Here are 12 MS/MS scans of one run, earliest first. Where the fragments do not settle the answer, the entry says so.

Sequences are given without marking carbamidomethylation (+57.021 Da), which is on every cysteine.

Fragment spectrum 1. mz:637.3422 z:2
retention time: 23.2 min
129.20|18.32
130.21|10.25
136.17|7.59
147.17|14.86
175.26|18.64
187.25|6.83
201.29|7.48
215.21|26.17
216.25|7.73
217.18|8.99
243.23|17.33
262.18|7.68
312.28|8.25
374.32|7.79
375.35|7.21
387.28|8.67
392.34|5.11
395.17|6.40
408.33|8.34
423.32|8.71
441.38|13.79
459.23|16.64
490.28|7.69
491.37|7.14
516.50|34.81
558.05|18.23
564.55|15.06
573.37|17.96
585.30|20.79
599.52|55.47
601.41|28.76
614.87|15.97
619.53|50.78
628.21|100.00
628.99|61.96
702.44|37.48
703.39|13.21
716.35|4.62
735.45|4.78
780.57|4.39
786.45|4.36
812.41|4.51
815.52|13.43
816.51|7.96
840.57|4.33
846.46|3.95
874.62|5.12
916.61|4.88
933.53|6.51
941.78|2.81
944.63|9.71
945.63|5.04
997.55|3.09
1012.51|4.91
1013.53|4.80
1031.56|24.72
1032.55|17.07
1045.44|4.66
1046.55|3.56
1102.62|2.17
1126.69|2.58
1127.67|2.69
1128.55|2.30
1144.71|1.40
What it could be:
#1 ELSEIAEQAKR [probable]
Share of listed intensity explained: 44%; Measured neutral mass: 1272.670 Da
Matched peaks: y1+ = 175.26, a2+ = 215.21, b2+ = 243.23, b3-H2O+ = 312.28, y3+ = 374.32, y7++ = 408.33, b4-H2O+ = 441.38, b4+ = 459.23, y9++ = 516.50, prec-H2O++ = 628.21, y6+ = 702.44, y6+ isotope = 703.39, y7+ = 815.52, y7+ isotope = 816.51, y8+ = 944.63, y8+ isotope = 945.63, y9+ = 1031.56, y9+ isotope = 1032.55, y10-H2O+ = 1126.69, y10-NH3+ = 1127.67, y10-NH3+ isotope = 1128.55, y10+ = 1144.71

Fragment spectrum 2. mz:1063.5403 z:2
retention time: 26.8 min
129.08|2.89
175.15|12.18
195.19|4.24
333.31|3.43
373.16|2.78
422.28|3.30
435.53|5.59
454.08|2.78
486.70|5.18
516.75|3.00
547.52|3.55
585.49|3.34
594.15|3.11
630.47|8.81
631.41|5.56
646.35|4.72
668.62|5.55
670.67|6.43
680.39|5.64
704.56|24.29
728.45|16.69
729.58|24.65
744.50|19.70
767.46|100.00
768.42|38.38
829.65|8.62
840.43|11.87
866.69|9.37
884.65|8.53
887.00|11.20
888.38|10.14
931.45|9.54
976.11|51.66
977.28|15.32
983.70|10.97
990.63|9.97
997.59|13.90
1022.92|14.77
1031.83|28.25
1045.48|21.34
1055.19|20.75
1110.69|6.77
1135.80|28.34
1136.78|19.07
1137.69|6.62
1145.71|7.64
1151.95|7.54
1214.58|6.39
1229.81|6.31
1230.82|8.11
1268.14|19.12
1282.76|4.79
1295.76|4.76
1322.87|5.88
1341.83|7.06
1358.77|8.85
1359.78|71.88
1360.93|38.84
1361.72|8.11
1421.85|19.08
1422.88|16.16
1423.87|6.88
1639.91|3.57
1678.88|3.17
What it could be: unidentified
Measured neutral mass: 2125.066 Da

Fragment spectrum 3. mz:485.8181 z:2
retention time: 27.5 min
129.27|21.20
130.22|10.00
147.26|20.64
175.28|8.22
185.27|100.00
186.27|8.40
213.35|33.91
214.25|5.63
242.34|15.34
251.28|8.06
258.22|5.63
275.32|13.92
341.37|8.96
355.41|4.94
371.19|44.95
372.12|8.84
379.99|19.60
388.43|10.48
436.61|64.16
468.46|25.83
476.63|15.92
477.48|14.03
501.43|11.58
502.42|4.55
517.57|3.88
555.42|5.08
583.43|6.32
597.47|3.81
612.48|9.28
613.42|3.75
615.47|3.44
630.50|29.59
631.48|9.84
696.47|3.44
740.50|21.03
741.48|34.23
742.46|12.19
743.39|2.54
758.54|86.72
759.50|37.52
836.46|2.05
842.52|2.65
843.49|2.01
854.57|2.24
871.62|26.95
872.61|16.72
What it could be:
#1 VLQELLKK [secure]
Share of listed intensity explained: 71%; Measured neutral mass: 969.622 Da
Matched peaks: y1-H2O+ = 129.27, y1+ = 147.26, a2+ = 185.27, b2+ = 213.35, y4++ = 251.28, y2-NH3+ = 258.22, y2+ = 275.32, b3+ = 341.37, y6++ = 379.99, y3+ = 388.43, y7++ = 436.61, y4+ = 501.43, y4+ isotope = 502.42, a5+ = 555.42, b5+ = 583.43, y5-H2O+ = 612.48, y5+ = 630.50, y5+ isotope = 631.48, b6+ = 696.47, y6-H2O+ = 740.50, y6+ = 758.54, y6+ isotope = 759.50, y7-NH3+ = 854.57, y7+ = 871.62, y7+ isotope = 872.61

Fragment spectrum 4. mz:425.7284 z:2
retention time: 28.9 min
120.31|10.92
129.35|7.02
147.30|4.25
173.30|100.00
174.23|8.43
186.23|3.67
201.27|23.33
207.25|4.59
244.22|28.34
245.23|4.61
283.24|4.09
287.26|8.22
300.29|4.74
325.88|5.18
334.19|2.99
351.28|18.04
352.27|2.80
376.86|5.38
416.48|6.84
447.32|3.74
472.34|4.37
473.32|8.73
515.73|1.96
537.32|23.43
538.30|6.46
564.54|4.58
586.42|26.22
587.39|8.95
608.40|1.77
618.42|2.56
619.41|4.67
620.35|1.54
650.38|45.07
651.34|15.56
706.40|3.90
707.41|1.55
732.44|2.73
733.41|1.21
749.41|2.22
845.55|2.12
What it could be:
#1 TVIWM(ox)GK [probable]
Share of listed intensity explained: 62%; Measured neutral mass: 849.442 Da
Matched peaks: y1+ = 147.30, a2+ = 173.30, y2-H2O+ = 186.23, b2+ = 201.27, y5++ = 325.88, y3-NH3+ = 334.19, y3+ = 351.28, y3+ isotope = 352.27, a4+ = 472.34, y4+ = 537.32, y4+ isotope = 538.30, a5+ = 619.41, y5+ = 650.38, y5+ isotope = 651.34, y6-NH3+ = 732.44, y6-NH3+ isotope = 733.41, y6+ = 749.41

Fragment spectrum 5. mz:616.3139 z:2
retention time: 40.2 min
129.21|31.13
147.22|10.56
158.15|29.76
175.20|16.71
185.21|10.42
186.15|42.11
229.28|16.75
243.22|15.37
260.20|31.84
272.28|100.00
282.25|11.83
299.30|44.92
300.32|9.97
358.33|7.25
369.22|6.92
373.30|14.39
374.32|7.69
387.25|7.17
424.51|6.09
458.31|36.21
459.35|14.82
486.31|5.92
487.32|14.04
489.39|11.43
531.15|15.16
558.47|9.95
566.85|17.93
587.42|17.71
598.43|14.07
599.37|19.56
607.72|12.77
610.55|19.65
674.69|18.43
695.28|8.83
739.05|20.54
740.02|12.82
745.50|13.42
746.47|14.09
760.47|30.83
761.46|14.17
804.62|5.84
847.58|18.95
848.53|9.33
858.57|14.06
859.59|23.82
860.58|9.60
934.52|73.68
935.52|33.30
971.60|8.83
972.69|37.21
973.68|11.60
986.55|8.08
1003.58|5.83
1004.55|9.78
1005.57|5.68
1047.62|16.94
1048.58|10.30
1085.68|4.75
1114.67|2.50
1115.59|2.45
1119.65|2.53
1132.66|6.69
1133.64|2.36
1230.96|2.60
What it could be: no peptide assigned
Measured neutral mass: 1230.613 Da

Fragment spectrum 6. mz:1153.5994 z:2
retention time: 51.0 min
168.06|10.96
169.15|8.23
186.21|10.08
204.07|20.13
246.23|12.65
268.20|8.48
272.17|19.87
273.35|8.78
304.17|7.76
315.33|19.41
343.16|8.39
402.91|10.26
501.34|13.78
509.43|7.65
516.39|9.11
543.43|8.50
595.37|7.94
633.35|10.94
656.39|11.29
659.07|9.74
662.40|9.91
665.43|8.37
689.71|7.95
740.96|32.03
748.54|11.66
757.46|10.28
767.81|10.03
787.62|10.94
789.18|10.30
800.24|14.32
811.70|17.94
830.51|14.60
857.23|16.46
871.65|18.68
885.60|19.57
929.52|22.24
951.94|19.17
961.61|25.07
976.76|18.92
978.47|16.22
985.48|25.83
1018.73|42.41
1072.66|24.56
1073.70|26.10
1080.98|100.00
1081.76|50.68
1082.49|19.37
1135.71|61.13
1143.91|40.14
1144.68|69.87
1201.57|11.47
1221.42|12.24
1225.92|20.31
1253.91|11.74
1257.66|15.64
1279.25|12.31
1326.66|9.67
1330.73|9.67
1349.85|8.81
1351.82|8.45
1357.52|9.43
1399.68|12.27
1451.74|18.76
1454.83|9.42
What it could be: no confident match
Measured neutral mass: 2305.184 Da

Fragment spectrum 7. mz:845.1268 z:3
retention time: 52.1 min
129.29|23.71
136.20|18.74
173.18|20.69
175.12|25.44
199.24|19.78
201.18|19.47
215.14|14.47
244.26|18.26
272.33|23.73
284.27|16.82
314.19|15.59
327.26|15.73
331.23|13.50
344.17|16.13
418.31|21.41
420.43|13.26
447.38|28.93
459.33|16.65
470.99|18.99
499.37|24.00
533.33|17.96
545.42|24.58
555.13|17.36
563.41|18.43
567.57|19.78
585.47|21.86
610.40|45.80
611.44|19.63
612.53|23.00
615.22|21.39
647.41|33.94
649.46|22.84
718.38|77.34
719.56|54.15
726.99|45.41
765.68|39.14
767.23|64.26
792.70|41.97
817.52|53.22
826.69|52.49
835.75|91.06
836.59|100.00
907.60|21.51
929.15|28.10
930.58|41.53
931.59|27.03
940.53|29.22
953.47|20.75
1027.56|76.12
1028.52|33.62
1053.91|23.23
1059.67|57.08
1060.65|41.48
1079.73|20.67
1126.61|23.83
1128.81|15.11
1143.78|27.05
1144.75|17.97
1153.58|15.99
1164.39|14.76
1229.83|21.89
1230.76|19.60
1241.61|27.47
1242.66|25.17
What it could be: none found
Measured neutral mass: 2532.359 Da

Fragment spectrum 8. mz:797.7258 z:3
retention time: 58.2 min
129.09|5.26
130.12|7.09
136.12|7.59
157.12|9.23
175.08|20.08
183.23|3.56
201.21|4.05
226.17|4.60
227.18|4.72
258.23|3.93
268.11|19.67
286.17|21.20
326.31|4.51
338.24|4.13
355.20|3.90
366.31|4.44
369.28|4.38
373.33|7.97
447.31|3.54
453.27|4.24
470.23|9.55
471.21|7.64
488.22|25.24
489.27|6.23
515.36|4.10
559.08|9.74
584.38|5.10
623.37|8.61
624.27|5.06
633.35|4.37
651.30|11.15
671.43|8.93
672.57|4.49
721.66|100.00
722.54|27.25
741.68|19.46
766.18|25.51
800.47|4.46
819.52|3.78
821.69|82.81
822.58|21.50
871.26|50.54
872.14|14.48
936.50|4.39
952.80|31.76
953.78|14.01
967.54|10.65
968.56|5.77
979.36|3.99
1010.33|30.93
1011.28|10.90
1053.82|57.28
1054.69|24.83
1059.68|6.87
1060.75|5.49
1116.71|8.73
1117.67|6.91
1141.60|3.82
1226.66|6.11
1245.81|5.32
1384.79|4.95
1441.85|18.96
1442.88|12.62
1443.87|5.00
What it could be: none found
Measured neutral mass: 2390.156 Da

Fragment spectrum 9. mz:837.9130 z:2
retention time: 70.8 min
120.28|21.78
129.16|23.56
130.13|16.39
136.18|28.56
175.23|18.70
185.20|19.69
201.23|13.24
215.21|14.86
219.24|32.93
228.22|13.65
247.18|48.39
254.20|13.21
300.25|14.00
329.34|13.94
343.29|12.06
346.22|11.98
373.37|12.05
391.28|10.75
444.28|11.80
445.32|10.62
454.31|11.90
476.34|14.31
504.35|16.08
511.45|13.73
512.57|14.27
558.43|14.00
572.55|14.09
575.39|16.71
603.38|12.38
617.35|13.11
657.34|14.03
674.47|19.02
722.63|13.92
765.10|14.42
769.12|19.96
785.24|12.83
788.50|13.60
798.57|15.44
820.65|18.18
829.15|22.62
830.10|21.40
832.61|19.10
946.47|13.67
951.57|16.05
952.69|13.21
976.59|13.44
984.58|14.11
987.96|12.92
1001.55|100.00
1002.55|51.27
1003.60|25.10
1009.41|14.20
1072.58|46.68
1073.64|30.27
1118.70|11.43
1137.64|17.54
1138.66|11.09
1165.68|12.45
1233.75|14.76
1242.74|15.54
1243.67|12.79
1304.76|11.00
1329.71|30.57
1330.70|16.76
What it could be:
#1 FVVSGLAPASEYCFK [probable]
Share of listed intensity explained: 45%; Measured neutral mass: 1673.811 Da
Matched peaks: y1-H2O+ = 129.16, Imm-Y = 136.18, a2+ = 219.24, b2+ = 247.18, b3+ = 346.22, y3+ = 454.31, a6+ = 575.39, b6+ = 603.38, y4+ = 617.35, b7+ = 674.47, prec-H2O++ = 829.15, y8+ = 1001.55, y8+ isotope = 1002.55, y9+ = 1072.58, y9+ isotope = 1073.64, y11+ = 1242.74, y11+ isotope = 1243.67, y12+ = 1329.71, y12+ isotope = 1330.70

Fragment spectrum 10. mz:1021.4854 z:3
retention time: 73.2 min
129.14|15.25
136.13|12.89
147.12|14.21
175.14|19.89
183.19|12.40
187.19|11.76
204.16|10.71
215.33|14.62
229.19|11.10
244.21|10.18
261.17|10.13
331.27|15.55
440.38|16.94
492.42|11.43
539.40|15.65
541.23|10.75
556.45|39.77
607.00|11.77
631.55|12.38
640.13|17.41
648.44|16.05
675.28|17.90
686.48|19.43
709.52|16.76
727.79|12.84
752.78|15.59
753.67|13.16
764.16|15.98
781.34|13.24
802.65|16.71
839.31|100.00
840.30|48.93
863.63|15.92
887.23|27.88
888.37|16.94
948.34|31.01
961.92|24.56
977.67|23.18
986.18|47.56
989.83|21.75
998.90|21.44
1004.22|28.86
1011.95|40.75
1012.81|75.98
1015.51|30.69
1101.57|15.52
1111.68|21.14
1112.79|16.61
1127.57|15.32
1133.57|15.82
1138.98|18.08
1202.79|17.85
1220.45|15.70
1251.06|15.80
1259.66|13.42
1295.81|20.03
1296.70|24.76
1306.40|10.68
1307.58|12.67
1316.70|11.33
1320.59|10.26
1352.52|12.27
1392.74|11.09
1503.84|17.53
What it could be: unassigned
Measured neutral mass: 3061.434 Da

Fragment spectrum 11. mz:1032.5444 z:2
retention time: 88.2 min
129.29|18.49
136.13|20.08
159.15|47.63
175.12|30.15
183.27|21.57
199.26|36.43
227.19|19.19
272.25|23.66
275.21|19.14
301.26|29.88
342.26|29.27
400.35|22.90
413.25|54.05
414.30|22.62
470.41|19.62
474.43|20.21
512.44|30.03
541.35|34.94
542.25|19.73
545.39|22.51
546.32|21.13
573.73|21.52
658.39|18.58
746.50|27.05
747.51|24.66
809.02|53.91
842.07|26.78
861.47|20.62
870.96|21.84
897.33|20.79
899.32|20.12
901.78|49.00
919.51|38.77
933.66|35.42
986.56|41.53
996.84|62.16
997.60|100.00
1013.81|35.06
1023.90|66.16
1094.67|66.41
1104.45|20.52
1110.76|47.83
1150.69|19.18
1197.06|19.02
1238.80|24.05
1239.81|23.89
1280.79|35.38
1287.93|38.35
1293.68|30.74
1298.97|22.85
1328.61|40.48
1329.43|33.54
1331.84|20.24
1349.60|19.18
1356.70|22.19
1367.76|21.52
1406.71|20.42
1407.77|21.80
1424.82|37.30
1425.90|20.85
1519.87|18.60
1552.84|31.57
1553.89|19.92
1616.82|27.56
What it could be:
#1 VVVDVGAGSGILSM(ox)FAAQAGAK [secure]
Share of listed intensity explained: 35%; Measured neutral mass: 2063.074 Da
Matched peaks: y1-H2O+ = 129.29, b2+ = 199.26, y3+ = 275.21, b4+ = 413.25, y5+ = 474.43, b5+ = 512.44, y6+ = 545.39, y8-NH3+ = 746.50, y20++ = 933.66, y10+ = 997.60, prec-H2O++ = 1023.90, y11+ = 1110.76, y13+ = 1280.79, y14+ = 1367.76, y15-NH3+ = 1407.77, y15+ = 1424.82, y15+ isotope = 1425.90, b16+ = 1519.87, y17+ = 1552.84, y17+ isotope = 1553.89

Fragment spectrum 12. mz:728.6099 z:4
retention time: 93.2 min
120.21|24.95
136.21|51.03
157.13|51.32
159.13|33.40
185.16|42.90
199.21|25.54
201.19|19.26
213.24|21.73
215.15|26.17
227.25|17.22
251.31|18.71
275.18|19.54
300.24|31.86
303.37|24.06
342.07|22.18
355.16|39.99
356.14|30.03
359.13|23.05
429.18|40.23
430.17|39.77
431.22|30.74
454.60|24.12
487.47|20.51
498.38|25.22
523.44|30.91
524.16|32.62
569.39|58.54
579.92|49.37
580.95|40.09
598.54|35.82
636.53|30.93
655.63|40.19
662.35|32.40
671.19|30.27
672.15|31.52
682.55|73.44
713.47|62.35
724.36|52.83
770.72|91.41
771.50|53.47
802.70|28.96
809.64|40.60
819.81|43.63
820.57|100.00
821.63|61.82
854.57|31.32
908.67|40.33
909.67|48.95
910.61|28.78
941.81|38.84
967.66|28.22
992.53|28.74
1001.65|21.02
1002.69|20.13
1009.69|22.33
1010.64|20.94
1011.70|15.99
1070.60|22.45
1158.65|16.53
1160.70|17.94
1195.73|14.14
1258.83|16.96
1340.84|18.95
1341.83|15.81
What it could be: no confident match
Measured neutral mass: 2910.410 Da

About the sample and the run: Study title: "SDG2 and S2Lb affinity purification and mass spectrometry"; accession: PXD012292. Source organism: Arabidopsis thaliana. Affinity purification-mass spectrometry was used to identify proteins interacting with the Arabidopsis histone H3K4 methyltransferase SDG2 and the COMPASS-like subunit S2Lb. Immunoprecipitates from myc-SDG2 and S2Lb-GFP expressing seedlings were compared with wild-type seedling controls across biological replicates. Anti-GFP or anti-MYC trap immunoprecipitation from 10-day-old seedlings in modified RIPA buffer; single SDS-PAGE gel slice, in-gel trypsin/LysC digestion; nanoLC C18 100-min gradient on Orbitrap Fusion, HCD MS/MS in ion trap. Sample details: material: seedlings; time: 10 days old. Protease for the digest: trypsin. The mass spectrometer was Orbitrap Fusion. MS2 resolution: low (0.5 m/z tolerance).